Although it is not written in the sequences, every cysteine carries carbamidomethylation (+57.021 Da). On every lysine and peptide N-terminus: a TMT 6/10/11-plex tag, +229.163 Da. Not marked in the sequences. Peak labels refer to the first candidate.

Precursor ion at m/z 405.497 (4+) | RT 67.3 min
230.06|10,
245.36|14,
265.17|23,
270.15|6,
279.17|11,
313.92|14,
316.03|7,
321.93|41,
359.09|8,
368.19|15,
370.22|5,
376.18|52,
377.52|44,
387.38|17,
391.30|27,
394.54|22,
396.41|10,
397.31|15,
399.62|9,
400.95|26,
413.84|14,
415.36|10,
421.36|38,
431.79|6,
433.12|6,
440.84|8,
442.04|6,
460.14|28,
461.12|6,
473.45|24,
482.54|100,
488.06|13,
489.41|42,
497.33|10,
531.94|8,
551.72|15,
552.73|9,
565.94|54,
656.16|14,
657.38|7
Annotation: 376.18 is y1 +K | 489.41 is y2 +L | 245.36 is y2(2+) | 313.92 is y3(2+) +H | 370.22 is y4(2+) +L | 413.84 is y5(2+) +S | 482.54 is y6(2+) +H | 321.93 is y6(3+) | 531.94 is y7(2+) +V | 387.38 is y8(3+) +P | 359.09 is b1 +E | 460.14 is b2 +T | 656.16 is b4 +PV | 397.31 is b5(2+) +H | 440.84 is b6(2+) +S | 497.33 is b7(2+) +L | 565.94 is b8(2+) +H | 377.52 is b8(3+) | 431.79 is b6-18(2+) | 400.95 is parent-18(4+) | 461.12 is b2 iso1
Leading candidate: ETPVHSLHLK
Confidence in the match: 99%
Other contenders: -
PTMs: only the fixed ones
Molecular formula: C68[13C]8H125N17[15N]2O19
Calculated monoisotopic mass: 1617.9608 Da
Share of listed intensity explained: 66%
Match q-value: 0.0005
Species: Mus musculus

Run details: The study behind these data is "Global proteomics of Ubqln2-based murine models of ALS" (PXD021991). Species listed for the study: Homo sapiens and Mus musculus. The sample: material: hippocampus; tmt channels: Ubqln2 knockout and wild type littermates mixed; method: TMT10-plex SPS-MS3, Orbitrap Fusion; fraction: 8. Cleavage enzyme: trypsin. The fragments were produced by CID. Fragment masses are of low resolution, good to about 0.5 m/z.